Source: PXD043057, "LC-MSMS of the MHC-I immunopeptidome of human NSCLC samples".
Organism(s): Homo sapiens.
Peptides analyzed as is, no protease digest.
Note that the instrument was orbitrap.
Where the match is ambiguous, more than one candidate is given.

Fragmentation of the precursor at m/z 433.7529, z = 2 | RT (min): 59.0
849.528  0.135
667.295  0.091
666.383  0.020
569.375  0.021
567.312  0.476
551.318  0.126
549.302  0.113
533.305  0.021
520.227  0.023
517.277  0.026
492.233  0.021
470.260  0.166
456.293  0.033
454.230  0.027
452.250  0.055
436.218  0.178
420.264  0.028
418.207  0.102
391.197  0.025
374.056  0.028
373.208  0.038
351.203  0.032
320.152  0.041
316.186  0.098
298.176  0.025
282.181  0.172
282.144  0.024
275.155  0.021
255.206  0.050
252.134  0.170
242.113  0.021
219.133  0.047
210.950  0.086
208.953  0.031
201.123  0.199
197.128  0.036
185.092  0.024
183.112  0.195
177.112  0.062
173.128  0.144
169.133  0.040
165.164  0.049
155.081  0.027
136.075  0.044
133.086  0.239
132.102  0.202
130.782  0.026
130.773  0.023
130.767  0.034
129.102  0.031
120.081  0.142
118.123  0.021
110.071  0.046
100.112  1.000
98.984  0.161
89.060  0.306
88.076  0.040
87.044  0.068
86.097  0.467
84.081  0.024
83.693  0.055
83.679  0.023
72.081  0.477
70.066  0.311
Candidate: VTVPPGPSL
Certainty: confident, 99%
Next best: none close
Modified residues: none
Formula: C40H67N9O12
Theoretical neutral mass: 865.4909 Da
Precursor mass error: +0.4 ppm
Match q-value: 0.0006
Stretches of unproven order: V1-T2
Annotated peaks: 70.066 [immonium P], 72.081 [immonium V], 86.097 [immonium L/I], 132.102 [y1], 155.081 [internal-PG], 169.133 [internal-VP-CO], 173.128 [a2], 183.112 [b2-H2O], 185.092 [internal-PS], 197.128 [internal-VP], 201.123 [b2], 219.133 [y2], 242.113 [internal-GPS], 252.134 [internal-PPG], 282.181 [b3-H2O], 298.176 [y3-H2O], 316.186 [y3], 351.203 [internal-VPPG], 373.208 [y4], 436.218 [internal-PPGPS], 452.250 [y5-H2O], 470.260 [y5], 533.305 [b6-H2O], 549.302 [y6-H2O], 551.318 [b6], 567.312 [y6], 666.383 [y7]